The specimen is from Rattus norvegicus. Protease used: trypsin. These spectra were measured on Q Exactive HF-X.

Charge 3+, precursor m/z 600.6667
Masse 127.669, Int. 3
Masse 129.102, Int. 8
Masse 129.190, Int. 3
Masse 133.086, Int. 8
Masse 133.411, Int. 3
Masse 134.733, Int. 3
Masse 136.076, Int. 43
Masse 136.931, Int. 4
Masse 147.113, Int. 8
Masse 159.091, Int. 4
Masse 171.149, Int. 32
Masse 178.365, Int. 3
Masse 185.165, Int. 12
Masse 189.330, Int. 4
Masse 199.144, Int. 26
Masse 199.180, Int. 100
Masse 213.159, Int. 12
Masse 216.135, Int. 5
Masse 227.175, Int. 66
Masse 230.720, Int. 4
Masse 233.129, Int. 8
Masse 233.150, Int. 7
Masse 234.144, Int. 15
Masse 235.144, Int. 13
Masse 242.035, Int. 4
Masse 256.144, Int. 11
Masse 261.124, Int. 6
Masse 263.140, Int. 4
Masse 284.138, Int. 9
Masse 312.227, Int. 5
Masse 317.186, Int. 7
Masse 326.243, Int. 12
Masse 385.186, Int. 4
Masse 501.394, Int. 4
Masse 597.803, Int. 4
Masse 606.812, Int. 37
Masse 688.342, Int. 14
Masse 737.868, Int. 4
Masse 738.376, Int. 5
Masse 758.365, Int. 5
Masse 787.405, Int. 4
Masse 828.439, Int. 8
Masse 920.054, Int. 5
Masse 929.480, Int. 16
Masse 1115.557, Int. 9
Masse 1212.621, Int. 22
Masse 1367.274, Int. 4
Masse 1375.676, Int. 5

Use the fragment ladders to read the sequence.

Precursor: m/z 600.6667; charge: 3+; neutral mass: 1798.978 Da.

From the C-terminus, the y series, with water plus one proton (19.018) as its origin:
y1 147.113: +128.095 = K
y2 234.144: +87.031 = S
y? 828.439: +594.295 = an unresolved gap
y? 929.480: +101.041 = T
y? 1115.557: +186.077 = W
y? 1212.621: +97.064 = P
y? 1375.676: +163.055 = Y
What remains between the final y ion and the whole peptide (MH+)? 424.31 = an unresolved gap

b ladder, starting at 1.007 for a proton, read from the N-terminus:
b2 227.175: +226.168 = a mass that would fit L/I + L/I
b3 326.243: +99.068 = V

Across the two ladders, b 326.243 to the complement of y 1375.676: 99.07 = V

These singly charged ions give only part of the sequence: [226.168 Da]VVYPWT[594.295 Da]SK.

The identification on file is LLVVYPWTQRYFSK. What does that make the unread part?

- LL: calculated 226.168, observed 226.168
- QRYF: calculated 594.291, observed 594.295
Peptide mass: 1798.977 Da (calculated).

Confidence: 0.99
Peak labels: 199.180 a2; 227.175 b2; 136.076 immonium Y; 606.812 y9^2+; 171.149 int(VV-CO); 199.144 int(VV); 1212.621 y9; 929.480 y7; 234.144 y2; 688.342 y10^2+; 235.144 int(VY-CO); 326.243 b3; 213.159 int(LV); 185.165 int(LV-CO); 256.144 int(PW-CO); 284.138 int(PW); 1115.557 y8; 828.439 y6; 147.113 y1; 129.102 y1-H2O; 233.129 int(YP-CO); 261.124 int(YP); 216.135 y2-H2O; 738.376 y11^2+ iso1; 312.227 int(LVV); 1375.676 y10; 263.140 int(VY); 597.803 y9-H2O^2+; 385.186 int(PWT); 787.405 y12^2+; 737.868 y11^2+; 159.091 immonium W